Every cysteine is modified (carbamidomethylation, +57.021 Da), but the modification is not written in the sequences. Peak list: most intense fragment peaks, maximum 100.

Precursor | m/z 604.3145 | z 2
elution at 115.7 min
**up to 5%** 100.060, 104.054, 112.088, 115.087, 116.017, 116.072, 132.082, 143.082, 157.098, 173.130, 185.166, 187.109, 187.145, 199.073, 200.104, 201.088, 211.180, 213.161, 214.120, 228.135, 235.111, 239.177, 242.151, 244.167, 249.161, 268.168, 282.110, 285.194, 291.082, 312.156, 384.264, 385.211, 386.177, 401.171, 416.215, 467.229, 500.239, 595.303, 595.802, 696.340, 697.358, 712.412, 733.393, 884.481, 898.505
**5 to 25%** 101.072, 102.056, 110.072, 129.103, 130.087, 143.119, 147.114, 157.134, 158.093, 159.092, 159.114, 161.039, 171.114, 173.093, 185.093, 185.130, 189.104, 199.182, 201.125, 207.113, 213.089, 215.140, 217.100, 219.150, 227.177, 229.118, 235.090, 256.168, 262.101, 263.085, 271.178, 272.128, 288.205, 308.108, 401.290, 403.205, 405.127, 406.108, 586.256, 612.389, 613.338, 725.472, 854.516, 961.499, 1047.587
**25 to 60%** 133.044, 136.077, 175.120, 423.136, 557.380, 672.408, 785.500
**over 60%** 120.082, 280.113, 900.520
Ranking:
  CFDIDGVILR - secure
Modifications: only the fixed ones; Formula: C53H86N14O16S; Monoisotopic mass: 1206.6067 Da; Precursor error: +6.4 ppm; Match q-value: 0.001; Protein match: Phosphatidyl synthase (SRG1, A0A1D8PNE5); Precursor neutral mass: 1206.614 Da; Residues whose order the peaks leave open: G6-V7
Peak identities: imm R-NH3 112.088, imm F 120.082, int. GV-CO 129.103, a1 133.044, int. GV 157.098, y1-NH3 158.093, y1 175.120, int. VI-CO 185.166, int. IL-CO 199.182, int. DI-CO 201.125, int. VI 213.161, int. IL 227.177, int. DI 229.118, y2-NH3 271.178, int. DGV 272.128, a2 280.113, y2 288.205, b2 308.108, y3-NH3 384.264, int. IDGV 385.211, int. DIDG 401.171, y3 401.290, b3-H2O 405.127, b3 423.136, y5 557.380, precursor-H2O++ 595.303, precursor-NH3++ 595.802, y6 672.408, y7 785.500, y8 900.520, y9 1047.587

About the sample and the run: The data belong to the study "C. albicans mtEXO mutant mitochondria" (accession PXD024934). The analysed material came from Candida albicans. Sample details: material: isolated mitochondria; extract: FASP trypsin digest. The digest was prepared with trypsin. Measured on LTQ Orbitrap Elite (HCD).